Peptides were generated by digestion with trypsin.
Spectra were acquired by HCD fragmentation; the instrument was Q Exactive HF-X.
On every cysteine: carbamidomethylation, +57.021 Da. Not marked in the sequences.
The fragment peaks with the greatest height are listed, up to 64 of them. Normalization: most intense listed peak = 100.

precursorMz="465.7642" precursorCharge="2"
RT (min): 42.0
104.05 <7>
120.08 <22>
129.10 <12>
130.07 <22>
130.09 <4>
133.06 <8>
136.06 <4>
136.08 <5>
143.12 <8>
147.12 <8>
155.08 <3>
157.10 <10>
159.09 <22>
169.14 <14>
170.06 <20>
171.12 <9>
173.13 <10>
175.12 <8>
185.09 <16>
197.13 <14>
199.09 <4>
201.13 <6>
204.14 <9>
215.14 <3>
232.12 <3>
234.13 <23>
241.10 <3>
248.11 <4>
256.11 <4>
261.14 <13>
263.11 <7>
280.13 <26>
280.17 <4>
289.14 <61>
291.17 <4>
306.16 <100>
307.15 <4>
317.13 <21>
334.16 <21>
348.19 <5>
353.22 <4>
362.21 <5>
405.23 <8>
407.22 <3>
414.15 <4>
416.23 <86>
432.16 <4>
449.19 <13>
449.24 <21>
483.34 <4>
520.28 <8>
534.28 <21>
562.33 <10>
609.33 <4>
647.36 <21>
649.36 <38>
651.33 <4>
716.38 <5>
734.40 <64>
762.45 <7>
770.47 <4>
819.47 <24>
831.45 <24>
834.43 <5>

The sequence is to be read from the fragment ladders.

Neutral precursor mass: 929.514 Da, from m/z 465.7642 at charge 2+.

Here is the y series, read from the C-terminus and starting from water plus a proton (19.018):
y1 175.12: +156.10 = R
y3 405.23: +230.11 = perhaps E + T, or M + V (order unknown)
y4 534.28: +129.05 = E
y5 647.36: +113.08 = L/I
y6 734.40: +87.04 = S
y7 831.45: +97.05 = P
Taking the last y ion from MH+ leaves 99.07 = V

Combined: VPSLE(230.11 Da)R. These steps give only the mass of each gap. L stands for leucine or isoleucine, which have the same mass.

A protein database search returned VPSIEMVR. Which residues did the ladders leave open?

MV accounts for the 230.11 gap (calc. 230.109).
Its calculated mass is 929.500 Da, and the precursor gives 929.514.

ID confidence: 99%
Annotated peaks: 175.12 -> y1 | 405.23 -> y3 | 534.28 -> y4 | 647.36 -> y5 | 734.40 -> y6 | 831.45 -> y7 | 416.23 -> y7++ | 197.13 -> b2 | 716.38 -> y6-H2O | 407.22 -> y7-H2O++ | 169.14 -> a2 | 104.05 -> imm. M